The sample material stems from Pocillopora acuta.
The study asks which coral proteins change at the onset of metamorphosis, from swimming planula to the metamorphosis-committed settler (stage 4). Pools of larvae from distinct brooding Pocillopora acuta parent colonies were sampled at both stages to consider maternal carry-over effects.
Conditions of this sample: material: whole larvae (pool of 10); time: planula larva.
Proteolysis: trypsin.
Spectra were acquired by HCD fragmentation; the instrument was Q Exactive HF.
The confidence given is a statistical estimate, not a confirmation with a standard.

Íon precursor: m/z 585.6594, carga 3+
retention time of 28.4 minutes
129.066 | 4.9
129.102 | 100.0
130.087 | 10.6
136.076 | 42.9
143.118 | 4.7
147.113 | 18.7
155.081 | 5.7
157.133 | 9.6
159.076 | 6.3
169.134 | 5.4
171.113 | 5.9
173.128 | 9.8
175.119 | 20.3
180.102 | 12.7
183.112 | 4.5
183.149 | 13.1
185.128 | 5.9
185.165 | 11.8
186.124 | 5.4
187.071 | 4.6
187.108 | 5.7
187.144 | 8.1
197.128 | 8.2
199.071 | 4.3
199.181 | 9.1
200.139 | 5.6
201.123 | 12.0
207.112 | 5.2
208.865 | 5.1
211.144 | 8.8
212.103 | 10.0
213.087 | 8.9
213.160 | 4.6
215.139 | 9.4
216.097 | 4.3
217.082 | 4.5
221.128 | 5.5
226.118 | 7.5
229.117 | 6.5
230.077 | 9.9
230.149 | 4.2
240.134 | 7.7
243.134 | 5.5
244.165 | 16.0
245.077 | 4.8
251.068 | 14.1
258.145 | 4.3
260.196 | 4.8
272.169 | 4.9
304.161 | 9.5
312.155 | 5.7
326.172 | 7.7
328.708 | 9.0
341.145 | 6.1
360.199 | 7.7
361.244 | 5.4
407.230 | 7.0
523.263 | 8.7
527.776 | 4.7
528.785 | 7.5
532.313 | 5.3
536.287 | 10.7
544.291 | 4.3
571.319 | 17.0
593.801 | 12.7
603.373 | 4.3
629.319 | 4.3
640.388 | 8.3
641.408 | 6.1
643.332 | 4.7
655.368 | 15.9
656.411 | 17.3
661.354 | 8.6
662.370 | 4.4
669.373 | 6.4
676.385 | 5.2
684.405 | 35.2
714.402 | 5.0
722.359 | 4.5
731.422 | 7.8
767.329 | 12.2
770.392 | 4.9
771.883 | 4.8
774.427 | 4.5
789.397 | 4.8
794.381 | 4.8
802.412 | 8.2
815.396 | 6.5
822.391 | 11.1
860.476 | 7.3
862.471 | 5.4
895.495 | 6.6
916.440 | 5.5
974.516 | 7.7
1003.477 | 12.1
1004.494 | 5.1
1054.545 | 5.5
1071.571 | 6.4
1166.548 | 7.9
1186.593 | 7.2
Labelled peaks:
| m/z | ion |
|---|---|
| 147.11 | y1 |
| 260.20 | y2 |
| 361.24 | y3 |
| 603.37 | y5 |
| 731.42 | y6 |
| 860.48 | y7 |
| 974.52 | y8 |
| 1071.57 | y9 |
| 536.29 | y9(2+) |
| 185.13 | b2 |
| 571.32 | b5 |
| 684.41 | b6 |
| 895.50 | b8 |
| 129.10 | y1-18 |
| 130.09 | y1-17 |
| 714.40 | y6-17 |
| 1054.55 | y9-17 |
| 527.78 | y9-17(2+) |
| 157.13 | a2 |
| 656.41 | a6 |
Assignment: ALRETLPNEQELTIK [99%]
Molecular formula: C76H131N21O26
Calculated mass: 1753.9574 Da
Explained intensity: 32%
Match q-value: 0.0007